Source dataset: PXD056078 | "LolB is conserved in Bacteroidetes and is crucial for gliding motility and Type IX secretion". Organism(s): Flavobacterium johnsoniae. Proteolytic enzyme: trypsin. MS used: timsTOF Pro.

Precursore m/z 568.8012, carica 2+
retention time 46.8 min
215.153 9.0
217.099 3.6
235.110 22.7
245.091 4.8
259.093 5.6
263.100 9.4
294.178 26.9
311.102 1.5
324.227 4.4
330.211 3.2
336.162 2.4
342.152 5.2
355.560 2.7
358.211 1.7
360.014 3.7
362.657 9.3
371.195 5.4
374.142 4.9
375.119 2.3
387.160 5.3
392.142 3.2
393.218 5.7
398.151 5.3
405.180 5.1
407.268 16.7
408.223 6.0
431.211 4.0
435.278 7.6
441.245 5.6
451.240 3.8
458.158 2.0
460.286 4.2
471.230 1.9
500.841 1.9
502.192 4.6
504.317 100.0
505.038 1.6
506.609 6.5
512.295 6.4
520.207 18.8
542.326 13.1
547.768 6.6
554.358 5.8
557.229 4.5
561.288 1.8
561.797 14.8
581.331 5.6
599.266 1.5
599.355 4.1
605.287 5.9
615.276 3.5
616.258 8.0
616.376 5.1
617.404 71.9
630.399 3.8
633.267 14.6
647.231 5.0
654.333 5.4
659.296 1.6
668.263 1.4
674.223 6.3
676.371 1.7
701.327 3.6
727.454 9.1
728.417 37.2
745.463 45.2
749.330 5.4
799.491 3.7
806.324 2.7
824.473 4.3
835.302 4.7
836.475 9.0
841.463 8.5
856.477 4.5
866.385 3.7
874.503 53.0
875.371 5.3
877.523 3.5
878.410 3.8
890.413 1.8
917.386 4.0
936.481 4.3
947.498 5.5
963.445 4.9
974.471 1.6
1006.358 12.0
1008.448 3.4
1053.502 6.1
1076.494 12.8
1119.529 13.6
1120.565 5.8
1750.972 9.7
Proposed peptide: DFEQIPLFK [very strong]
Modifications: none; Elemental formula: C55H81N11O15; Calculated monoisotopic mass: 1135.5914 Da; Mass error: -3.1 ppm; Intensity explained: 50%; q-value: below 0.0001; Observed mass: 1135.588 Da
Fragment assignments: y2 at 294.178, y3 at 407.268, y4 at 504.317, y5 at 617.404, y6 at 745.463, y7 at 874.503, b2 at 263.100, b3 at 392.142, b4 at 520.207, y7-H2O at 856.477, b2-H2O at 245.091, b3-H2O at 374.142, b4-H2O at 502.192, b5-H2O at 615.276, b5-NH3 at 616.258, a2 at 235.110, int IPL at 324.227, int PLF at 358.211, int EQI at 371.195, int FEQ at 405.180